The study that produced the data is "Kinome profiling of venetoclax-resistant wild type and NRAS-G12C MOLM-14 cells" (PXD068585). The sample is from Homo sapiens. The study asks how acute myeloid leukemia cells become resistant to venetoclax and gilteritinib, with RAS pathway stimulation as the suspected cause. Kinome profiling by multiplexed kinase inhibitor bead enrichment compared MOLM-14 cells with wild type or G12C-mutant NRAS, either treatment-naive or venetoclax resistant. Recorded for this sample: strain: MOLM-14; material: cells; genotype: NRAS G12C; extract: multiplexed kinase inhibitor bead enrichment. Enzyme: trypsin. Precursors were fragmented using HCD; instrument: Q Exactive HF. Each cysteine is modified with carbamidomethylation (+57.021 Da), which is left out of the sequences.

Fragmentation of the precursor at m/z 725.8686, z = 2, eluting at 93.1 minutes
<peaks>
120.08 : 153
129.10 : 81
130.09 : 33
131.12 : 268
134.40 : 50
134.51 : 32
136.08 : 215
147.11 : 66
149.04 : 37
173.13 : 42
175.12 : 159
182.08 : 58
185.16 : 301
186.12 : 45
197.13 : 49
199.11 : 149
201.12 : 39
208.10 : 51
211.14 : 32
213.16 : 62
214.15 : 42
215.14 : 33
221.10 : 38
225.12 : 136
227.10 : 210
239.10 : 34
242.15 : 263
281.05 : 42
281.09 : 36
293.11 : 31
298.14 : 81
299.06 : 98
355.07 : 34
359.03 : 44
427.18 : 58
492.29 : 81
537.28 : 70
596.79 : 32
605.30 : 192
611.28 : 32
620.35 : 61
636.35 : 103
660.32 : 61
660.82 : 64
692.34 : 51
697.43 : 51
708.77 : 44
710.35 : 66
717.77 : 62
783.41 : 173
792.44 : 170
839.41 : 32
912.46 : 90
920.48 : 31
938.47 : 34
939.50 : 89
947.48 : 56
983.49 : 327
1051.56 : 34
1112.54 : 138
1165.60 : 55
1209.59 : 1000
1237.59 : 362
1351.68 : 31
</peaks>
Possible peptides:
#1 IQPEAEYQGFLR (prob. 0.99)
Formula: C66H99N17O20
Calculated mass: 1449.7252 Da
Precursor mass error: -1.8 ppm
Bond coverage: 8 of 11
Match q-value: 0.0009
Protein's organism: Homo sapiens
Neutral mass: 1449.723 Da
Annotated peaks:
<peaks>
120.08 : 153 imm F
129.10 : 81 unassigned
130.09 : 33 unassigned
131.12 : 268 unassigned
134.40 : 50 unassigned
134.51 : 32 unassigned
136.08 : 215 imm Y
147.11 : 66 unassigned
149.04 : 37 unassigned
173.13 : 42 unassigned
175.12 : 159 y1
182.08 : 58 unassigned
185.16 : 301 unassigned
186.12 : 45 unassigned
197.13 : 49 unassigned
199.11 : 149 internal PE-28
201.12 : 39 unassigned
208.10 : 51 unassigned
211.14 : 32 unassigned
213.16 : 62 unassigned
214.15 : 42 a2
215.14 : 33 unassigned
221.10 : 38 unassigned
225.12 : 136 b2-17
227.10 : 210 internal PE
239.10 : 34 unassigned
242.15 : 263 b2
281.05 : 42 unassigned
281.09 : 36 unassigned
293.11 : 31 internal EY
298.14 : 81 internal PEA
299.06 : 98 unassigned
355.07 : 34 unassigned
359.03 : 44 unassigned
427.18 : 58 internal PEAE
492.29 : 81 y4
537.28 : 70 unassigned
596.79 : 32 y10-17(2+)
605.30 : 192 y10(2+)
611.28 : 32 unassigned
620.35 : 61 y5
636.35 : 103 unassigned
660.32 : 61 y11-18(2+)
660.82 : 64 y11-18(2+)+i
692.34 : 51 unassigned
697.43 : 51 unassigned
708.77 : 44 unassigned
710.35 : 66 unassigned
717.77 : 62 unassigned
783.41 : 173 y6
792.44 : 170 unassigned
839.41 : 32 unassigned
912.46 : 90 y7
920.48 : 31 unassigned
938.47 : 34 unassigned
939.50 : 89 unassigned
947.48 : 56 unassigned
983.49 : 327 y8
1051.56 : 34 unassigned
1112.54 : 138 y9
1165.60 : 55 unassigned
1209.59 : 1000 y10
1237.59 : 362 unassigned
1351.68 : 31 unassigned
</peaks>